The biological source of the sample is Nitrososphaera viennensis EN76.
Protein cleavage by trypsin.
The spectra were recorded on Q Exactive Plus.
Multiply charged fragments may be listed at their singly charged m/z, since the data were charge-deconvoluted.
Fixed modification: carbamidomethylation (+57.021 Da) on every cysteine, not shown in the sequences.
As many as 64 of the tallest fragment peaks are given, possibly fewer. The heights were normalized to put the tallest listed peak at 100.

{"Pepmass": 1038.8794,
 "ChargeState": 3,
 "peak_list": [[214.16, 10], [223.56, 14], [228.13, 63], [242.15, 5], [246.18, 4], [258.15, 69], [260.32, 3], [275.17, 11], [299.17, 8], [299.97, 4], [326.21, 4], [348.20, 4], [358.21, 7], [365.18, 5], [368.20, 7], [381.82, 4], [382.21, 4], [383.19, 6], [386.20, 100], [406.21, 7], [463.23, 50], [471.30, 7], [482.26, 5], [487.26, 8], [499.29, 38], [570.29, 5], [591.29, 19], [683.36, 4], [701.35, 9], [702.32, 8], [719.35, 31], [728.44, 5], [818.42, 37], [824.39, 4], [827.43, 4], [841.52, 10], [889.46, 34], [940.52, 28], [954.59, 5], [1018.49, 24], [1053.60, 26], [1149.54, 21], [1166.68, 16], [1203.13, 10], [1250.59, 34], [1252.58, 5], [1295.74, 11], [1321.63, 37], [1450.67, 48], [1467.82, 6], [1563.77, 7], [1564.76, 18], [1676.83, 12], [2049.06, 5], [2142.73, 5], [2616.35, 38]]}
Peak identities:
386.20 b4
258.15 b3
228.13 VQ internal
463.23 y4
1450.67 y13
499.29 b5
2616.35 y23
1321.63 y12
818.42 y7
889.46 y8
1250.59 y11
719.35 y6
1018.49 y9
1149.54 y10
591.29 y5
1676.83 y15
214.16 QI-28 internal
487.26 PFLE internal
299.17 AVQ internal
702.32 y6-17
406.21 y3
358.21 PFL internal
368.20 b4-18
471.30 a5
1563.77 y14
570.29 PDPFL internal
242.15 QI internal
482.26 b5-17
728.44 PFLEKL internal
246.18 y2
Assignment: SAVQIPDPFLEKLLLEATMEAVQQGCVK
Probability correct: 99%
Modifications: only the fixed ones
Precursor error: +0.7 ppm
Explained intensity: 77%
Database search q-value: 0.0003
Protein match: Phosphoribosylformylglycinamidine synthase subunit PurL (purL, A0A060HNR8)
Protein positions: 235-262
Order taken from the database: S1-V3, P6-L13, V27-K28